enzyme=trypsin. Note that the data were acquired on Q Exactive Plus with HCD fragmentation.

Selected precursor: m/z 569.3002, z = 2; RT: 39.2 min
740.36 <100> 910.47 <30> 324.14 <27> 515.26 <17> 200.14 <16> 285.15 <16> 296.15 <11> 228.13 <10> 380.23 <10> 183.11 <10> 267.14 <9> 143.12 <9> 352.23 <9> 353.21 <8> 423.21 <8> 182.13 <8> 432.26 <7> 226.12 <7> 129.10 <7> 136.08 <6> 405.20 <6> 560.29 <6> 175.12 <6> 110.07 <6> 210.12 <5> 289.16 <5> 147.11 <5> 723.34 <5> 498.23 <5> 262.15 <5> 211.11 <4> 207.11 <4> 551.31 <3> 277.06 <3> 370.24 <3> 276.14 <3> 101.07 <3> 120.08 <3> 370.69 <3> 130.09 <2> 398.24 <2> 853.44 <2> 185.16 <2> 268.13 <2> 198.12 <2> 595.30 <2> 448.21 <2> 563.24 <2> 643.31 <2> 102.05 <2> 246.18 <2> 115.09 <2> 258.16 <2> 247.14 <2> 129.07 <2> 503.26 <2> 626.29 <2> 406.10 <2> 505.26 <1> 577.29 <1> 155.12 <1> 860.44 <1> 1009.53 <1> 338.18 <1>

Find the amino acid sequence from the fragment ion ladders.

Neutral mass 1136.586 Da (precursor m/z 569.3002, 2+).

y fragments, read from the C-terminus, starting with one water and one proton (19.018):
y1 175.12: +156.10 = R
y2 289.16: +114.04 = N
y4 515.26: +226.10 = possibly E + P (order not shown)
y5 643.31: +128.05 = Q
y6 740.36: +97.05 = P
y7 853.44: +113.08 = L/I
y8 910.47: +57.03 = G
y9 1009.53: +99.06 = V
The last y ion falls 128.06 short of MH+, which corresponds to Q

b series | from N-terminus | start H+ (1.007):
b2 228.13: +227.12 = possibly A + R, or L/I + N, or Q + V (order not shown)
b3 285.15: +57.02 = G
b4 398.24: +113.09 = L/I

Putting the steps together: QVGLPQ(226.10 Da)NR. This is not a full sequence. Mass does not tell L from I, so L stands for either.

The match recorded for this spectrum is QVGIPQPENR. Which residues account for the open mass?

- PE: calculated 226.095, observed 226.10
The peptide's calculated mass is 1136.594 Da.

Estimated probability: 90%
Peaks accounted for: 101.07 a1; 102.05 imm(E); 175.12 y1; 198.12 internal PQ-CO; 200.14 a2; 210.12 b2-H2O; 211.11 b2-NH3; 226.12 internal PQ; 228.13 b2; 267.14 b3-H2O; 268.13 b3-NH3; 285.15 b3; 289.16 y2; 370.24 a4; 370.69 y6++; 380.23 b4-H2O; 398.24 b4; 498.23 y4-NH3; 515.26 y4; 560.29 parent-H2O++; 626.29 y5-NH3; 643.31 y5; 723.34 y6-NH3; 740.36 y6; 853.44 y7; 910.47 y8; 1009.53 y9